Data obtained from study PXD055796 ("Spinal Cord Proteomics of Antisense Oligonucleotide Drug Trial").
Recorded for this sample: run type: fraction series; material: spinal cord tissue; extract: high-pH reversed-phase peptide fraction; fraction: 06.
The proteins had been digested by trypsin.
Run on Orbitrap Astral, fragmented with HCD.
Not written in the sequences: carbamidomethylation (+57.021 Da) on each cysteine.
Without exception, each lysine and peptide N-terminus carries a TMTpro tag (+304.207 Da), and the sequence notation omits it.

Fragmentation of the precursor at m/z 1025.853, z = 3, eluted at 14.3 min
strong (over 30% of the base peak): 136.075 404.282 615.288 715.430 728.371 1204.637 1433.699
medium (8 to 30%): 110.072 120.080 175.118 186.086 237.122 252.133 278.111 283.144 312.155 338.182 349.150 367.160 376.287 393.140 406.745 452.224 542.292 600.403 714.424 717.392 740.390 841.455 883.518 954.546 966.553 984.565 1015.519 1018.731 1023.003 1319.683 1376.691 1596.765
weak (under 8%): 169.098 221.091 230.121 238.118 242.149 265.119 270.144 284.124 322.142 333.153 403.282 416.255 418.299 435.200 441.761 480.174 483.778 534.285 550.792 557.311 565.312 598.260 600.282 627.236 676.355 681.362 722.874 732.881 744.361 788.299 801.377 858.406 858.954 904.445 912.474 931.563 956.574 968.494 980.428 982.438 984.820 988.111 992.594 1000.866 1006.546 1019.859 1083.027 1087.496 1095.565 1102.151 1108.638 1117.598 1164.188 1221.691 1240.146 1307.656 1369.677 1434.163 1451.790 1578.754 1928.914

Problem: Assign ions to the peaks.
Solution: 715.430 (b4), 404.282 (b1), 136.075 (Imm-Y), 1433.699 (y12), 728.371 (y5), 615.288 (y4), 252.133 (int. PAT-H2O), 954.546 (y7), 1596.765 (y13), 338.182 (y2), 120.080 (Imm-F), 600.403 (b3), 841.455 (y6), 175.118 (y1), 1376.691 (y11), 452.224 (y3), 376.287 (a1), 883.518 (b6), 966.553 (b7-H2O), 984.565 (b7), 312.155 (int. PVD), 278.111 (int. YN), 186.086 (int. GQ), 393.140 (int. YGGD), 349.150 (int. YGQ), 237.122 (int. TY-CO), 221.091 (int. YG), 322.142 (int. TYG), 270.144 (int. PAT), 265.119 (int. TY), 169.098 (int. PA), 435.200 (y3-NH3), 333.153 (int. GQF), 284.124 (int. DPA), 1117.598 (y8), 598.260 (y4-NH3), 1928.914 (y16), 1578.754 (y13-H2O), 550.792 (y8-NH3^2), 956.574 (a7)

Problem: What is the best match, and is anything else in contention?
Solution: VPVDPATYGQFYGGDSYIILYNYR
Confidence in the match: 99%

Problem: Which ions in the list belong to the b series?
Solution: b1, b3, b4, b6 and b7.